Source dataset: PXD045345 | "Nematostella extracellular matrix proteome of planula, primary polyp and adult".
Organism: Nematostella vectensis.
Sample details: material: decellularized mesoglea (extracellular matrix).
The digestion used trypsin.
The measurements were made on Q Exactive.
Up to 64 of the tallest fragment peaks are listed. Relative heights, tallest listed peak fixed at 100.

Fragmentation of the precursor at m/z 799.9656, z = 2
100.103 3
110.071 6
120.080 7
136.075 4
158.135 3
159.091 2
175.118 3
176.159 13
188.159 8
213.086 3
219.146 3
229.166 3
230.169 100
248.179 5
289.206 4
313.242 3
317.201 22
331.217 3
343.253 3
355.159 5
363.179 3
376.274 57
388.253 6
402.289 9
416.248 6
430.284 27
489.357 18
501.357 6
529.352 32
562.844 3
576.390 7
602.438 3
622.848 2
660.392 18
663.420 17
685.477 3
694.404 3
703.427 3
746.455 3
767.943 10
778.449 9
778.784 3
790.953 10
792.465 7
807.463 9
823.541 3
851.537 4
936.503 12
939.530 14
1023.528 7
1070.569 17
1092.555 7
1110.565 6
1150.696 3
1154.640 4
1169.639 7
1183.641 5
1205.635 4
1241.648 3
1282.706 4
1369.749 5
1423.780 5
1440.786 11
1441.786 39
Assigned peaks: 376.274 y1, 489.357 y2, 576.390 y3, 663.420 y4, 792.465 y5, 939.530 y6, 1070.569 y7, 1169.639 y8, 317.201 b1, 430.284 b2, 529.352 b3, 660.392 b4, 807.463 b5, 936.503 b6, 1023.528 b7, 1110.565 b8, 1092.555 b8-18, 1205.635 b9-18, 289.206 a1, 402.289 a2, 501.357 a3, 790.953 p-18^2, 120.080 F immonium, 230.169 tag ion
Rank 1: [TMT6plex]-SLVMFESSIK[TMT6plex], confident
PTMs: a TMT 6/10/11-plex tag on the N-terminus and a TMT 6/10/11-plex tag on K10
Formula: C67[13C]8H125N13[15N]2O20S
Monoisotopic mass: 1597.9155 Da
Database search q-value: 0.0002
Organism: Nematostella vectensis
Observed mass: 1597.917 Da